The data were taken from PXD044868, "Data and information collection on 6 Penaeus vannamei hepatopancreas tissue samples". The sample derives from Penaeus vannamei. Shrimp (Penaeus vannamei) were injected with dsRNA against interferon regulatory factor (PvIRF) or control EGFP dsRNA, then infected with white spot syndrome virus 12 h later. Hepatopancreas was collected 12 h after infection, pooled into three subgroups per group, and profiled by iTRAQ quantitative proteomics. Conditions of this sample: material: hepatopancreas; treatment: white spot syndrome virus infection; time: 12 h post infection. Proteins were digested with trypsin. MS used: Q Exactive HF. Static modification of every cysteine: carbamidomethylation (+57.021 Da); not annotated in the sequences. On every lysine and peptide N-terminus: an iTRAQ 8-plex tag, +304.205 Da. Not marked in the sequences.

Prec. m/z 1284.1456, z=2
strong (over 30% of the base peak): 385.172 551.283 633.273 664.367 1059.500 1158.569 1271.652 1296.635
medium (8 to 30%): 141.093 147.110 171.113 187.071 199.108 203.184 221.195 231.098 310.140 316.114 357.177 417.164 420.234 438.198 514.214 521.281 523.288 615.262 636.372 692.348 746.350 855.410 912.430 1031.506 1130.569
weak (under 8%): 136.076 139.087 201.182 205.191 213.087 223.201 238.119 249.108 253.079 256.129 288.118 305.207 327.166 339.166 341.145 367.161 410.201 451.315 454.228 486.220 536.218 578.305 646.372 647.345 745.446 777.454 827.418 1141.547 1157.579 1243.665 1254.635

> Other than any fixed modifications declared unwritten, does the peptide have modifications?
Nope.

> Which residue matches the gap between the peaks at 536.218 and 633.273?
The separation is 97.055, consistent with proline (P) at residue mass 97.053.

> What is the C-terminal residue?
Threonine, i.e. T.

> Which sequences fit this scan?
DTGNYGFVLPPDQIIPTGEET
Confidence in the match: 99%

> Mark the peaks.
136.076 = Imm-Y, 171.113 = internal-PT-CO, 187.071 = internal-GE, 199.108 = internal-PT, 213.087 = internal-PD, 231.098 = y(2)-H2O, 238.119 = internal-PTG-H2O, 249.108 = y(2), 256.129 = internal-PTG, 288.118 = internal-TGE, 310.140 = internal-PPD, 316.114 = internal-GEE, 341.145 = internal-PDQ, 357.177 = internal-DQI, 385.172 = internal-PTGE, 417.164 = y(4)-H2O, 420.234 = b(1), 438.198 = internal-PPDQ, 454.228 = internal-PDQI, 514.214 = internal-PTGEE, 521.281 = b(2), 536.218 = y(5), 551.283 = internal-PPDQI, 578.305 = b(3), 615.262 = y(6)-H2O, 633.273 = y(6), 664.367 = internal-PPDQII, 692.348 = b(4), 746.350 = y(7), 827.418 = a(5), 855.410 = b(5), 912.430 = b(6), 1031.506 = a(7), 1059.500 = b(7), 1130.569 = a(8), 1141.547 = b(8)-NH3, 1158.569 = b(8), 1254.635 = b(9)-NH3, 1271.652 = b(9), 1296.635 = y(12)

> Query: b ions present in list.
b1, b2, b3, b4, b5, b6, b7, b8 and b9.

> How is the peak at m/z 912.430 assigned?
The peak at m/z 912.430 is b(6): the first 6 residues (DTGNYG), charge 1+.

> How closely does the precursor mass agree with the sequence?
theoretical_mz=1284.1446; error=+0.8 ppm.

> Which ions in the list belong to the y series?
y2, y5, y6, y7 and y12.